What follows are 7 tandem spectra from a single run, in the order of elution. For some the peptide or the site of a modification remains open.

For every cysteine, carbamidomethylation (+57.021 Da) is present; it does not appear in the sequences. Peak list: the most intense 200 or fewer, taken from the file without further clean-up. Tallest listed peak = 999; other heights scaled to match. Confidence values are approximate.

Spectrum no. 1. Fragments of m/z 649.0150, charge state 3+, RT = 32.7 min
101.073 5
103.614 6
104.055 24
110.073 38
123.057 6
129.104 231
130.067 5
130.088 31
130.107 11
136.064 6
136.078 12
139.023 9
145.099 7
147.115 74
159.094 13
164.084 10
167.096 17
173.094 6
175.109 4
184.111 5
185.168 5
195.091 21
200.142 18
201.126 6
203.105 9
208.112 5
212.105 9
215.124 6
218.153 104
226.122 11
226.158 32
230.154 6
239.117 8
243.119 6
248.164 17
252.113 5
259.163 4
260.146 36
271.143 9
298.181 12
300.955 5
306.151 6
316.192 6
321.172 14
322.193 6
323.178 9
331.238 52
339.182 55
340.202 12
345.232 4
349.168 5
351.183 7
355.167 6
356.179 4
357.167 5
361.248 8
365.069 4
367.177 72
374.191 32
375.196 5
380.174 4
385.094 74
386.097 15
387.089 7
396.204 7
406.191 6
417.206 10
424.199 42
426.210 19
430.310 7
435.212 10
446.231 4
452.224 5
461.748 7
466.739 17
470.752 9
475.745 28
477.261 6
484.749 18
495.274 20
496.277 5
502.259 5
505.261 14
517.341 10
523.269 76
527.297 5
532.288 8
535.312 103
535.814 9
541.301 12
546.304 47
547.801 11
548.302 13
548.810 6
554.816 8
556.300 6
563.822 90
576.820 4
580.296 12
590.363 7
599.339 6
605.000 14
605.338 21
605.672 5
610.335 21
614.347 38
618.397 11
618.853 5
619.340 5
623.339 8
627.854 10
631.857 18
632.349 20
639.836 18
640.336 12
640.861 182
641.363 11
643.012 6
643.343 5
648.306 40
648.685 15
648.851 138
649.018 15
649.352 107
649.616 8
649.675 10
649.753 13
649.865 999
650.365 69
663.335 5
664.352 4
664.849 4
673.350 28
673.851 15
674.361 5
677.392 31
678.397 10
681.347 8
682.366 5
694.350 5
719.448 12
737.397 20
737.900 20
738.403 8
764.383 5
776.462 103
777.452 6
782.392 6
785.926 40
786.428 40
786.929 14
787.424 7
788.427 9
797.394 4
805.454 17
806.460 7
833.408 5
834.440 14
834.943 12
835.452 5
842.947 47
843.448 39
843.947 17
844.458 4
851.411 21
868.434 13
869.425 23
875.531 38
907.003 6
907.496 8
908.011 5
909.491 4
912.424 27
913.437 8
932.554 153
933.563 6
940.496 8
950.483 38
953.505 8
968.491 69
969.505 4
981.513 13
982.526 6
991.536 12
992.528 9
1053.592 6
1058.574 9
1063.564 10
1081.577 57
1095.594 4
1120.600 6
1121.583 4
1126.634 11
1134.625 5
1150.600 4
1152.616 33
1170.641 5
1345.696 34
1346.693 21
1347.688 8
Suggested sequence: MKNPKPQEWQSTQLTK via the M+1 peak - 99%
Chemical formula: C85H138N24O26S
Monoisotopic mass: 1942.9935 Da
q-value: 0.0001
Neutral mass: 1944.023 Da (M+1 peak)
Interpreted peaks:
y1 +K 147.115
y2 +T 248.164
y3 +L 361.248
y5 +TQ 590.363
y6 +S 677.392
y7 +Q 805.454
y8 +W 991.536
y11 +PQE 1345.696
y11++ 673.350
y12++ +K 737.397
y13++ +P 785.926
y14++ +N 842.947
y15++ +K 907.003
y15+++ 605.000
b2 +MK 260.146
b3 +N 374.191
b5 +PK 599.339
b8 +PQE 953.505
y1-H2O 129.104
y1-NH3 130.088
y2-H2O 230.154
y7-NH3 788.427
y14-NH3++ 834.440
b2-NH3 243.119
b3-H2O 356.179
b3-NH3 357.167
p-NH3+++ 643.012
p+++ 648.685
immonium Q 101.073
immonium M 104.055
immonium W 159.094
y1-H2O iso1 130.107
b3 iso1 375.196
y15+++ iso1 605.338
y15+++ iso2 605.672
p-NH3+++ iso1 643.343
p+++ iso1 649.018
y11++ iso1 673.851
y6 iso1 678.397
y12++ iso1 737.900
y12++ iso2 738.403
y13++ iso1 786.428
y13++ iso2 786.929
y13++ iso3 787.424
y7 iso1 806.460
y14-NH3++ iso1 834.943
y14-NH3++ iso2 835.452
y14++ iso1 843.448
y14++ iso2 843.947
y15++ iso1 907.496
y11 iso1 1346.693
y11 iso2 1347.688

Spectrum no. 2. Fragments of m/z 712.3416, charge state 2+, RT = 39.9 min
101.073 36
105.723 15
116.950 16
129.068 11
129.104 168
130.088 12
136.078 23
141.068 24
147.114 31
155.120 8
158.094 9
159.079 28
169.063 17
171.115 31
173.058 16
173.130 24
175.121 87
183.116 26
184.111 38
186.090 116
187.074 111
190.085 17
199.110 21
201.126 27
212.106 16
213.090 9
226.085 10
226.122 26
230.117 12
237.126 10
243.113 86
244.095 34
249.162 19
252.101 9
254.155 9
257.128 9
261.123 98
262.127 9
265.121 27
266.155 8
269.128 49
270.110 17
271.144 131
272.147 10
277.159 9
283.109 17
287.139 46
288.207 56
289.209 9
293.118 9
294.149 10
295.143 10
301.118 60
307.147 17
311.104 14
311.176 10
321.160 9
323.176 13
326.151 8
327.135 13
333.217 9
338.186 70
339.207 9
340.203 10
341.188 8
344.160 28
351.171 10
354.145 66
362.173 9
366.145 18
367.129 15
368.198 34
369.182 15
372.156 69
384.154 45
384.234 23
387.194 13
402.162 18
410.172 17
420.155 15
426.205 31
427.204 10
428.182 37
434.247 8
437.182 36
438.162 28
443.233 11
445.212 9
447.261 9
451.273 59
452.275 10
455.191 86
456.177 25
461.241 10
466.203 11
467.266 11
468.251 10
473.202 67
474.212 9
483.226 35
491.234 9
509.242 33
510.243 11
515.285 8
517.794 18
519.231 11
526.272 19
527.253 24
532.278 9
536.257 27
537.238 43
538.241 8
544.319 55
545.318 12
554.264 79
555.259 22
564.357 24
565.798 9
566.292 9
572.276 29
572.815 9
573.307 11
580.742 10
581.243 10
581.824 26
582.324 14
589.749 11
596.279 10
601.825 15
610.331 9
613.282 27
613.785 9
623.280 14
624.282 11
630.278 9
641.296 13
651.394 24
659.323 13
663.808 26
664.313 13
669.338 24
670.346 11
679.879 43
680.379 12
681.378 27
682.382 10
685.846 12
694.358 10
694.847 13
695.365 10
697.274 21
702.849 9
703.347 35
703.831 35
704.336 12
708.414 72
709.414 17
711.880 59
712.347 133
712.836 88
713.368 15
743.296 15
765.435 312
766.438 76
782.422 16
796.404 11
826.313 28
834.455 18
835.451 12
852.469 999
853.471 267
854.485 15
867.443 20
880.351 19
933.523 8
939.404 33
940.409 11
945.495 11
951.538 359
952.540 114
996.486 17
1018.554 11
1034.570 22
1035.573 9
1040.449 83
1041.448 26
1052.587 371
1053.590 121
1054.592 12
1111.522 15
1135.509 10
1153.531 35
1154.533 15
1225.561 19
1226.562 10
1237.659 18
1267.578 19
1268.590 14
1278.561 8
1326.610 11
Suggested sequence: PTNDEADHPNSVK - 80%; alternatively anything else - 20%
Neutral mass: 1422.669 Da
Interpreted peaks:
y1 +K 147.114
y3 +SV 333.217
y4 +N 447.261
y5 +P 544.319
y6 +H 681.378
y6++ 341.188
y7 +D 796.404
y8 +A 867.443
y9 +E 996.486
y10 +D 1111.522
y11 +N 1225.561
y11++ 613.282
y12 +T 1326.610
y12++ 663.808
b2 +PT 199.110
b4 +ND 428.182
b7 +EAD 743.296
b8 +H 880.351
b11++ +PNS 589.749
y1-H2O 129.104
y1-NH3 130.088
b3-H2O 295.143
b4-H2O 410.172
b11-H2O++ 580.742
b12-H2O++ 630.278
a2 171.115
p-NH3++ 703.831
y5 iso1 545.318
b11-H2O++ iso1 581.243
y11++ iso1 613.785
y12++ iso1 664.313
y6 iso1 682.382
p-NH3++ iso1 704.336
y11 iso1 1226.562

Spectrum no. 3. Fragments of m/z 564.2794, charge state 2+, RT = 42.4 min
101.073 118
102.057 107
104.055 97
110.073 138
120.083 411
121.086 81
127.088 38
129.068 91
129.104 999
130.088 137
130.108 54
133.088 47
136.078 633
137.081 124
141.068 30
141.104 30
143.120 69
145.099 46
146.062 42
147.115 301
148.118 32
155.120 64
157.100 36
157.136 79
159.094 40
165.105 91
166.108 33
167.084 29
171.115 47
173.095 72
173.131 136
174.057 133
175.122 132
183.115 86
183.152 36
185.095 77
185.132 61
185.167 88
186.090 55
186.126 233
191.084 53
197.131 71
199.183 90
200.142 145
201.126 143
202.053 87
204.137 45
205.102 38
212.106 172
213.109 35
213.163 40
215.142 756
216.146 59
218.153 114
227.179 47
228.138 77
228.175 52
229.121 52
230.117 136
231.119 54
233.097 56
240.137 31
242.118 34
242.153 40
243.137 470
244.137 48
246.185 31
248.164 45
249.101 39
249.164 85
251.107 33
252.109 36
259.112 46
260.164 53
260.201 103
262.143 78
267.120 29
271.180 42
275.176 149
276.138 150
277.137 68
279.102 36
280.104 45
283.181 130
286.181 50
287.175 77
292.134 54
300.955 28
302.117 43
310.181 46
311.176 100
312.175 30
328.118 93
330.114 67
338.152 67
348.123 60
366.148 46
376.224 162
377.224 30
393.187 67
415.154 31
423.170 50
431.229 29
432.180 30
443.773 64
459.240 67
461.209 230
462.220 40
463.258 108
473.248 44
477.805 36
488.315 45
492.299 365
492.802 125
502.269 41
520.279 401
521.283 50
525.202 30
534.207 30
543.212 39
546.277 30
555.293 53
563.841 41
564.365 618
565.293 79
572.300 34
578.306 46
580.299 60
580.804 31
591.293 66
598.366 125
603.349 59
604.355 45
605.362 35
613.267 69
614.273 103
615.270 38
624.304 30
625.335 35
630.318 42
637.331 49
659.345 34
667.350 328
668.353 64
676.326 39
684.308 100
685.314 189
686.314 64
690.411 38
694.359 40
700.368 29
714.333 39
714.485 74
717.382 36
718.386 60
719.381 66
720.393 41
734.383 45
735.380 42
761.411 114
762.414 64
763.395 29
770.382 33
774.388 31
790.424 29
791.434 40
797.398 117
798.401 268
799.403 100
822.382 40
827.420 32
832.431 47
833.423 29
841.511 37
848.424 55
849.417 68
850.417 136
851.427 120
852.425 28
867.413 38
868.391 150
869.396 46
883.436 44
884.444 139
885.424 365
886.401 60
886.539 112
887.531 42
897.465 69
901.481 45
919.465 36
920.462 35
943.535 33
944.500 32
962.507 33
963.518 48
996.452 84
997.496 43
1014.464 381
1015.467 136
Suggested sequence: IEW(diox)FGSTGKA - 90%
Chemical formula: C51H74N12O17
Monoisotopic mass: 1126.5295 Da
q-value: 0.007
Neutral mass: 1126.544 Da
Interpreted peaks:
y2 +KA 218.153
y3 +G 275.176
y4 +T 376.224
y5 +S 463.258
y6 +G 520.279
y7 +F 667.350
y8 +W(diox) 885.424
y9 +E 1014.464
b2 +IE 243.137
b3 +W(diox) 461.209
y2-H2O 200.142
y2-NH3 201.126
y6-H2O 502.269
y8-H2O 867.413
y8-NH3 868.391
y9-H2O 996.452
a2 215.142
internal-TGK 287.175
internal-FGS 292.134
internal-W(diox)FG 423.170
immonium E 102.057
immonium F 120.083
immonium W 159.094
immonium F iso1 121.086
a2 iso1 216.146
y4 iso1 377.224
y6 iso1 521.283
y7 iso1 668.353
y8-NH3 iso1 869.396
y9 iso1 1015.467

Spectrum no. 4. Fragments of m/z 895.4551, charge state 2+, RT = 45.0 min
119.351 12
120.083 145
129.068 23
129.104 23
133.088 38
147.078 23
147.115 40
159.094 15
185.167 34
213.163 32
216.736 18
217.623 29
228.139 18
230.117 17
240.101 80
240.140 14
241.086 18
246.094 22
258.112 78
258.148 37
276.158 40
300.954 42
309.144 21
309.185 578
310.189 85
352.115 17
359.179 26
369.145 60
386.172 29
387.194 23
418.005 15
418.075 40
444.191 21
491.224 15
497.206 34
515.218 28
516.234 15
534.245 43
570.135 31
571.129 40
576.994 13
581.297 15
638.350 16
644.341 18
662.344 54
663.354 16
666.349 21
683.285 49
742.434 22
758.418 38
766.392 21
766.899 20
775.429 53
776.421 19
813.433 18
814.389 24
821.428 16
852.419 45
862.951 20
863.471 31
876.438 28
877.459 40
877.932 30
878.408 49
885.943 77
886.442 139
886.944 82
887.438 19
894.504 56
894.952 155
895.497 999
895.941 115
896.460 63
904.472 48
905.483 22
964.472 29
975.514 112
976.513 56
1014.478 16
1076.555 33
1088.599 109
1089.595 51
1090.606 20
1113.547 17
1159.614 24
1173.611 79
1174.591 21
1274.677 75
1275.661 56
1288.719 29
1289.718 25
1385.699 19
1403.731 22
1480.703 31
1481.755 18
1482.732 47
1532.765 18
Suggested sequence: EQEQWLAEIKEEEK via the M+1 peak - 98%
Chemical formula: C78H121N19O29
Monoisotopic mass: 1787.8578 Da
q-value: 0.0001
Neutral mass: 1788.896 Da (M+1 peak)
Interpreted peaks:
y1 +K 147.115
y2 +E 276.158
y4 +EE 534.245
y5 +K 662.344
y6 +I 775.429
y7 +E 904.472
y8 +A 975.514
y9 +L 1088.599
y10 +W 1274.677
y12++ +EQ 766.392
b2 +EQ 258.112
b4 +EQ 515.218
b6 +WL 814.389
y1-H2O 129.104
y2-H2O 258.148
y3-H2O 387.194
y4-H2O 516.234
y5-H2O 644.341
y11-NH3 1385.699
y13-H2O++ 821.428
b2-H2O 240.101
b2-NH3 241.086
b3-H2O 369.145
b4-H2O 497.206
b5-H2O 683.285
a2 230.117
p-H2O++ 885.943
p-NH3++ 886.442
p++ 894.952
internal-QEQ 386.172
internal-EQW 444.191
immonium W 159.094
y5 iso1 663.354
y12++ iso1 766.899
p-NH3++ iso1 886.944
p-NH3++ iso2 887.438
y7 iso1 905.483
y8 iso1 976.513
y9 iso1 1089.595
y9 iso2 1090.606

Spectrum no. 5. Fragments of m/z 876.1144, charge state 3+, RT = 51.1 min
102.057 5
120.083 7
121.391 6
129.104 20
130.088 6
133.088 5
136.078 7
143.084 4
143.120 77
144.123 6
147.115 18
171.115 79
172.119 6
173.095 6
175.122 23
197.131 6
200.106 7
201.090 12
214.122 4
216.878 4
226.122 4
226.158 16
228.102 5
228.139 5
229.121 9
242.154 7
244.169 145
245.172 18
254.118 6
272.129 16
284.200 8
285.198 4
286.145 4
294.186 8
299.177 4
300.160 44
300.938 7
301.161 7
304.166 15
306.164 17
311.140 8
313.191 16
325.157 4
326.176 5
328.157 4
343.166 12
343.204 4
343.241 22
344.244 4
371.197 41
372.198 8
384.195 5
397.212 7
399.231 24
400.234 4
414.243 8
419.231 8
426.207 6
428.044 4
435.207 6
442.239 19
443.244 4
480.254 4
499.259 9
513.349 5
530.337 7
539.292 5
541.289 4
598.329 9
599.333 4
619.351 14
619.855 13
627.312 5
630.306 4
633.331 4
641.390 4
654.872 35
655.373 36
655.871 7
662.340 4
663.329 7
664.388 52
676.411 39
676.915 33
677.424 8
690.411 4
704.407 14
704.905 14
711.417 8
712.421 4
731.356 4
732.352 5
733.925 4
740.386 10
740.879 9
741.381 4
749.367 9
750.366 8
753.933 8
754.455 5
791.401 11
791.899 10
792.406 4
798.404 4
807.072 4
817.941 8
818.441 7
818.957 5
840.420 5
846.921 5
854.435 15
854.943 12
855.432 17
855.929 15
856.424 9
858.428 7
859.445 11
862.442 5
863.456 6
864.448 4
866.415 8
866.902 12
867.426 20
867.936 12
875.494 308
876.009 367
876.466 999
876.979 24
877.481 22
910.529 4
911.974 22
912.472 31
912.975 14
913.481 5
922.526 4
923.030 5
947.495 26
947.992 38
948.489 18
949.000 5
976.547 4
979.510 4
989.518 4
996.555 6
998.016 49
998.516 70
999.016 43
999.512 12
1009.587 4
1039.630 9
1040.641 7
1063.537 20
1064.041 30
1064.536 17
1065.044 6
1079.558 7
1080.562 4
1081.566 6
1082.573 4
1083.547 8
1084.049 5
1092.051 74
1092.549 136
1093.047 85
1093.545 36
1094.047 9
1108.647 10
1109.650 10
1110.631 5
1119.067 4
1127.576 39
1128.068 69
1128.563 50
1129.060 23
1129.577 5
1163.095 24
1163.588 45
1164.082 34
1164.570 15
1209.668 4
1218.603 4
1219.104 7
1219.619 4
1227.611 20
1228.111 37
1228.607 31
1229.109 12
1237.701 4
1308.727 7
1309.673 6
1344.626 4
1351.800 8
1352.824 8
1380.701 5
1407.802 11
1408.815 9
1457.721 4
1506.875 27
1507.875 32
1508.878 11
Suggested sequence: AVEAAGMTALQTQVGDRYVVEEMR via the M+2 peak - 99%
Chemical formula: C110H182N32O38S2
Monoisotopic mass: 2623.2734 Da
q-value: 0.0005
Neutral mass: 2625.321 Da (M+2 peak)
Interpreted peaks:
y1 +R 175.122
y2 +M 306.164
y3 +E 435.207
y5 +VE 663.329
y8 +RYV 1081.566
y8++ 541.289
y10++ +GD 627.312
y13++ +TQV 791.401
y14++ +Q 855.432
y15++ +L 911.974
y16++ +A 947.495
y17++ +T 998.016
y18++ +M 1063.537
y19++ +G 1092.051
y20++ +A 1127.576
y21++ +A 1163.095
y22++ +E 1227.611
b2 +AV 171.115
b3 +E 300.160
b4 +A 371.197
b5 +A 442.239
b6 +G 499.259
b7 +M 630.306
b8 +T 731.356
y14-NH3++ 846.921
y19-NH3++ 1083.547
y20-NH3++ 1119.067
y22-H2O++ 1218.603
y22-NH3++ 1219.104
a2 143.120
a4 343.204
a5 414.243
internal-AAG 200.106
internal-EAA-H2O 254.118
internal-EAA 272.129
internal-ALQ 313.191
immonium E 102.057
immonium Y 136.078
a2 iso1 144.123
b2 iso1 172.119
b3 iso1 301.161
b4 iso1 372.198
b5 iso1 443.244
y13++ iso1 791.899
y13++ iso2 792.406
y14++ iso1 855.929
y14++ iso2 856.424
y15++ iso1 912.472
y15++ iso2 912.975
y15++ iso3 913.481
y16++ iso1 947.992
y16++ iso2 948.489
y17++ iso1 998.516
y17++ iso2 999.016
y17++ iso3 999.512
y18++ iso1 1064.041
y18++ iso2 1064.536
y18++ iso3 1065.044
y8 iso1 1082.573
y19-NH3++ iso1 1084.049
y19++ iso1 1092.549
y19++ iso2 1093.047
y19++ iso3 1093.545
y20++ iso1 1128.068
y20++ iso2 1128.563
y20++ iso3 1129.060
y21++ iso1 1163.588
y21++ iso2 1164.082
y22++ iso1 1228.111
y22++ iso2 1228.607
y22++ iso3 1229.109

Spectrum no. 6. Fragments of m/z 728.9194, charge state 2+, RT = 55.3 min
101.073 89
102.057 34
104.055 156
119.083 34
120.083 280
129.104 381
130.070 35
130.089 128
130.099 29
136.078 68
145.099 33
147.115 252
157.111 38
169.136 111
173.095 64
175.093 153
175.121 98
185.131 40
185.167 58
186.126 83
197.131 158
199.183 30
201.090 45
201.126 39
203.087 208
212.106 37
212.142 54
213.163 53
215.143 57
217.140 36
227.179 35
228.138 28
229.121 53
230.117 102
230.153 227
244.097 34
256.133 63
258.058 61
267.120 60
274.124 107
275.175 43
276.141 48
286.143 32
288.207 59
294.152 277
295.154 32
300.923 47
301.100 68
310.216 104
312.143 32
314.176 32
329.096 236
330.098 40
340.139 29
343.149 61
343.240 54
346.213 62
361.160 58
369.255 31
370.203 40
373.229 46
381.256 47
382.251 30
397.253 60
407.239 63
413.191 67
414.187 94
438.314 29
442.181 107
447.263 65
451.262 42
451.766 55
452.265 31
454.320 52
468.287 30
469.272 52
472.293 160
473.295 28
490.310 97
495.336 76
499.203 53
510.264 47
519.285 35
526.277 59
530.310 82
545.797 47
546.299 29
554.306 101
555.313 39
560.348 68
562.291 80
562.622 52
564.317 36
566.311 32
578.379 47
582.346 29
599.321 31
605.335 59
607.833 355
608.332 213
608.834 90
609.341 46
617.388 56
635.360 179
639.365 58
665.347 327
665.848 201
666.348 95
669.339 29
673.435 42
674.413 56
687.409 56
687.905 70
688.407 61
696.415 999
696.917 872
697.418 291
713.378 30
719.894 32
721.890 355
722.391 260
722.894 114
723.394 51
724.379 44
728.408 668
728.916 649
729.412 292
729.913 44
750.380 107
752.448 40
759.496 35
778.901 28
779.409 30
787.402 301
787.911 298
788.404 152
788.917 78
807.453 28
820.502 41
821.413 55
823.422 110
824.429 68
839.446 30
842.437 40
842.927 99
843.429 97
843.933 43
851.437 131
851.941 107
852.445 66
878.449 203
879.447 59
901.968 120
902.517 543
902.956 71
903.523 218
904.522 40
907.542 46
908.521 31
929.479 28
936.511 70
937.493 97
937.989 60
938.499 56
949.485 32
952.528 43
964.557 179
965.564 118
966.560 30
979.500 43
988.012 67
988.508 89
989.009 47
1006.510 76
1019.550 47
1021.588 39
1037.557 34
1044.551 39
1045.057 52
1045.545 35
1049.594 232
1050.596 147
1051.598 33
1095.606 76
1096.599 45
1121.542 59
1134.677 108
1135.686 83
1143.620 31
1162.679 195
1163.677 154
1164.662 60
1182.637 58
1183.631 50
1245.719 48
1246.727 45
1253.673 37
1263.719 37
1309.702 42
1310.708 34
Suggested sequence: RIALYGIDFLM(ox)K via the M+1 peak - 99%
Chemical formula: C68H110N16O17S
Monoisotopic mass: 1454.7956 Da
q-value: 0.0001
Neutral mass: 1455.824 Da (M+1 peak)
Interpreted peaks:
y1 +K 147.115
y2 +M(ox) 294.152
y3 +L 407.239
y4 +F 554.306
y5 +D 669.339
y7 +GI 839.446
b4 454.320
b5 +Y 617.388
b6 +G 674.413
b8 +ID 902.517
b8++ 451.766
b9 +F 1049.594
b10 +L 1162.679
y1-H2O 129.104
y1-NH3 130.089
y2-CH4SO 230.153
y2-H2O 276.141
y3-CH4SO 343.240
y4-CH4SO 490.310
y5-CH4SO 605.335
y9-CH4SO 1051.598
b11-CH4SO 1245.719
a10 1134.677
p-CH4SO++ 696.415
internal-GID 286.143
internal-LYGI 447.263
immonium M 104.055
immonium F 120.083
immonium Y 136.078
y2 iso1 295.154
b8++ iso1 452.265
y4 iso1 555.313
p-CH4SO++ iso1 696.917
p-CH4SO++ iso2 697.418
b8 iso1 903.523
b8 iso2 904.522
b9 iso1 1050.596
a10 iso1 1135.686
b10 iso1 1163.677
b11-CH4SO iso1 1246.727

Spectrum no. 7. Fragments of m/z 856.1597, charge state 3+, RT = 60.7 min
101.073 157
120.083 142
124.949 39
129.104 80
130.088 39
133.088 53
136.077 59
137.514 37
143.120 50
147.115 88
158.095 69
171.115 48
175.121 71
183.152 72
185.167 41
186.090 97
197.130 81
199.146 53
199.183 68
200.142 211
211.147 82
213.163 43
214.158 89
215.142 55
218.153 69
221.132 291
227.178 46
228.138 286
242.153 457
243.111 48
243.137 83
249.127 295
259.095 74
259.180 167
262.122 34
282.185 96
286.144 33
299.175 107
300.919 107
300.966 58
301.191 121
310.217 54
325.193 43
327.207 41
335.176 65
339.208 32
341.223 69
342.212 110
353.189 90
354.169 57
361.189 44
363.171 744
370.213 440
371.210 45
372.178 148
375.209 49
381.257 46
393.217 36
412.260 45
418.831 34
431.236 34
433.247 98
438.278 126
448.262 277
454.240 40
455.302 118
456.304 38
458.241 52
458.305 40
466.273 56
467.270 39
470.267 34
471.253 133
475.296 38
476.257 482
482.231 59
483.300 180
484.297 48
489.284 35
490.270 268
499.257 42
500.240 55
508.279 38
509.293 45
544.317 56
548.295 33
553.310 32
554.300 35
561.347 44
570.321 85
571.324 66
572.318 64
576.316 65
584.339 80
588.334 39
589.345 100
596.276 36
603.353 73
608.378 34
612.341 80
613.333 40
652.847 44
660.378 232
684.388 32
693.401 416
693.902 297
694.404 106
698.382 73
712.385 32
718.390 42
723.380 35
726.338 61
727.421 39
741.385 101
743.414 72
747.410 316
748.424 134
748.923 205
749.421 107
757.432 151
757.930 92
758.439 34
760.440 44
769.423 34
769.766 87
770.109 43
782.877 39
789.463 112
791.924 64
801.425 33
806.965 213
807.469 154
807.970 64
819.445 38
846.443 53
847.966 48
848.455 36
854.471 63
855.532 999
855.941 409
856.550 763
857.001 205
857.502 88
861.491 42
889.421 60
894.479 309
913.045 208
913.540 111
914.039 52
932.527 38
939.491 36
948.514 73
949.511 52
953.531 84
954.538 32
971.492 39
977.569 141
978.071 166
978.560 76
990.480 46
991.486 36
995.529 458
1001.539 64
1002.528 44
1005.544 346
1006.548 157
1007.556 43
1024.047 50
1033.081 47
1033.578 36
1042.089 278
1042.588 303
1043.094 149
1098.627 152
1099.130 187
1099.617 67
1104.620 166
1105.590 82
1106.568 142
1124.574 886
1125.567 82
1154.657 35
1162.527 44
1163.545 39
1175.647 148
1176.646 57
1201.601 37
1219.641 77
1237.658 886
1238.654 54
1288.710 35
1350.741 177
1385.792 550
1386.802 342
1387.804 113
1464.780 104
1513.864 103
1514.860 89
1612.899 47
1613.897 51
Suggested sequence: AGLQIEEIVVQPLAVGSTALSKGER via the M+1 peak - 99%
Chemical formula: C112H193N31O37
Monoisotopic mass: 2564.4174 Da
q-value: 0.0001
Neutral mass: 2565.457 Da (M+1 peak)
Interpreted peaks:
y1 +R 175.121
y3 +GE 361.189
y4 +K 489.284
y5 +S 576.316
y7 +AL 760.440
y8 +T 861.491
y9 +S 948.514
y10 +G 1005.544
y11 +V 1104.620
y12 +A 1175.647
y12++ 588.334
y14 +PL 1385.792
y14++ 693.401
y15 +Q 1513.864
y15++ 757.432
y16++ +V 806.965
y18++ +IV 913.045
y19++ +E 977.569
y20++ +E 1042.089
y21++ +I 1098.627
b3 +AGL 242.153
b4 +Q 370.213
b5 +I 483.300
b6 +E 612.341
b7 +E 741.385
b8 +I 854.471
b9 +V 953.531
y1-NH3 158.095
y7-NH3 743.414
y14-H2O++ 684.388
y15-H2O++ 748.424
y15-NH3++ 748.923
y20-H2O++ 1033.081
b4-NH3 353.189
b5-NH3 466.273
b7-H2O 723.380
a2 101.073
a3 214.158
a5 455.302
internal-AVG 228.138
internal-PLA 282.185
internal-GLQ 299.175
internal-VQP 325.193
internal-VVQ 327.207
internal-QPL 339.208
internal-LAVG 341.223
internal-IEE-H2O 354.169
internal-IEE 372.178
internal-PLAV 381.257
internal-GLQI 412.260
internal-VQPL 438.278
internal-EEIV 471.253
internal-QIEE 500.240
a5 iso1 456.304
y14++ iso1 693.902
y14++ iso2 694.404
y15-NH3++ iso1 749.421
y15++ iso1 757.930
y16++ iso1 807.469
y16++ iso2 807.970
y18++ iso1 913.540
y18++ iso2 914.039
y9 iso1 949.511
b9 iso1 954.538
y19++ iso1 978.071
y10 iso1 1006.548
y10 iso2 1007.556
y20-H2O++ iso1 1033.578
y20++ iso1 1042.588
y20++ iso2 1043.094
y21++ iso1 1099.130
y12 iso1 1176.646
y14 iso1 1386.802
y14 iso2 1387.804
y15 iso1 1514.860

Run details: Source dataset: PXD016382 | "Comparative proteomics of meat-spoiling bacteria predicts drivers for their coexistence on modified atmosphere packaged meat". Conditions of this sample: material: bacterial cells; medium: meat simulation medium; time: exponential growth phase. Protease used: trypsin. Fragmentation: HCD; instrument: Q Exactive HF-X.